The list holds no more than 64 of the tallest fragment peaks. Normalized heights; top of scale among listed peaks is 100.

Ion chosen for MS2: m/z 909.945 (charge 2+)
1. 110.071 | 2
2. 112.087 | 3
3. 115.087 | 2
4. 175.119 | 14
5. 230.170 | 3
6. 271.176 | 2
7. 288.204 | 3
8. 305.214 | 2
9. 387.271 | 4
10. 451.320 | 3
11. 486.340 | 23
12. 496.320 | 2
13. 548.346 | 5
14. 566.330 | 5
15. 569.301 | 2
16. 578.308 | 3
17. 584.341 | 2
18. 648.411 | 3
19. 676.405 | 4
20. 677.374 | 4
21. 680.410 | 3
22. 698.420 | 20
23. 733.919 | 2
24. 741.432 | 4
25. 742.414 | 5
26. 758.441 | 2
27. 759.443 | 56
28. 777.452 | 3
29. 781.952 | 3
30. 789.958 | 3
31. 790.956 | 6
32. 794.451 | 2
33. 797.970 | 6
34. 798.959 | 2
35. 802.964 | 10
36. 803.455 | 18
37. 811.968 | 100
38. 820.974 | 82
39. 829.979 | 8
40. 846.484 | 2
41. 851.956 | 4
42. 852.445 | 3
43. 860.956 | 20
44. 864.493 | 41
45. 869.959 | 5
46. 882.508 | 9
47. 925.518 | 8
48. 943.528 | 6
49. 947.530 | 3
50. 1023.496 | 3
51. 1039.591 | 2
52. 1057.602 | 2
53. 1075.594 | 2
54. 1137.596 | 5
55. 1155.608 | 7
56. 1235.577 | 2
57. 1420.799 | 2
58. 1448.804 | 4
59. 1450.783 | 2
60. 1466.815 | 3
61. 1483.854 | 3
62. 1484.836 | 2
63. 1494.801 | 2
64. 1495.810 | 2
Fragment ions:
y(1) +R 175.119
y(2) +L 288.204
y(3) +V 387.271
y(4) +V 486.340
y(6) +PD 698.420
b(2) +[TMTpro]-SR 548.346
b(3) +Q 676.405
y(2)-NH3 271.176
y(5)-NH3 584.341
y(6)-H2O 680.410
y(8)-H3PO4 864.493
b(4)-H3PO4 759.443
b(6)-H3PO4 1023.496
b(8)-H3PO4 1235.577
a(3) 648.411
precursor-H3PO4++ 860.956
R-NH3 immonium 112.087
tag ion 305.214
Proposed peptide: [TMTpro]-SRQT[Phospho]PS[Phospho]PDVVLR (prob. 99%)
PTMs: a TMTpro tag on the N-terminus, phosphorylation on T4 and phosphorylation on S6 | Intensity explained: 37% | Bonds covered: 7 of 11 | Source protein: LIM and calponin homology domains-containing protein 1 (LIMCH1, Q9UPQ0) | Observed mass: 1817.875 Da

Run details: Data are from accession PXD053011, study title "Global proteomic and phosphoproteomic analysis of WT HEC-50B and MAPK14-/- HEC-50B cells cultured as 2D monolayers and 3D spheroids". This one is from Homo sapiens. Recorded for this sample: strain: HEC-50B; material: cells; time: 12 days culture; extract: phosphopeptides (Fe-NTA enrichment); mixed conditions: wild type and MAPK14 knockout, 2D monolayer and 3D spheroid; fraction: 4. The protein sample was treated with trypsin for digestion. Spectra were acquired by HCD fragmentation; the instrument was Orbitrap Exploris 480.